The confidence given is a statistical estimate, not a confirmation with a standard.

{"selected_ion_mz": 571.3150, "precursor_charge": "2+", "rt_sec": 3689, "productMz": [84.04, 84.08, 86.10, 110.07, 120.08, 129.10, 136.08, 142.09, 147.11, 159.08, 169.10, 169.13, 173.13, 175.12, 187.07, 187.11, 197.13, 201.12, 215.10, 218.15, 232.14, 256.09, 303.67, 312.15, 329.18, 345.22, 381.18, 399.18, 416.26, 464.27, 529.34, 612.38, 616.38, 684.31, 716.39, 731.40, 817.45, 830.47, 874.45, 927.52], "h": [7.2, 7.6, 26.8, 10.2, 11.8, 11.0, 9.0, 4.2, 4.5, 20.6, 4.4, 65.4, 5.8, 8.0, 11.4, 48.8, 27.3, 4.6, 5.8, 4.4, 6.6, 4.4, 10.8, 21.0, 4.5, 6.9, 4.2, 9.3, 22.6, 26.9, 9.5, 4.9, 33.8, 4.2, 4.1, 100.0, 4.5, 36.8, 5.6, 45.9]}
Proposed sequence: DVPVDSIAIGR (0.99)
Molecular formula: C49H84N14O17 | Calculated monoisotopic mass: 1140.6139 Da | Bonds covered: 9 of 10 | Protein: Bifunctional protein GlmU (glmU, Q8DSX2) | Residues: 429-439 | Taxon: Streptococcus mutans | Neutral mass: 1140.615 Da | Residues whose order the peaks leave open: D1-V2
Fragment ions:
731.40  y7
169.13  int VP-CO
187.11  a2
927.52  y9
830.47  y8
616.38  y6
197.13  int VP
464.27  y9²⁺
86.10  imm. L/I
416.26  y4
312.15  b3
529.34  y5
399.18  int PVDS
175.12  y1
345.22  y3
232.14  y2
173.13  int SI-CO
215.10  b2
201.12  int SI

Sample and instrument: The sample was sourced from Streptococcus mutans serotype C. Sample conditions: material: cytoplasmic membrane; medium: Terleckyj defined medium; genotype: wild type. Protease: trypsin. Source instrument: Q Exactive HF.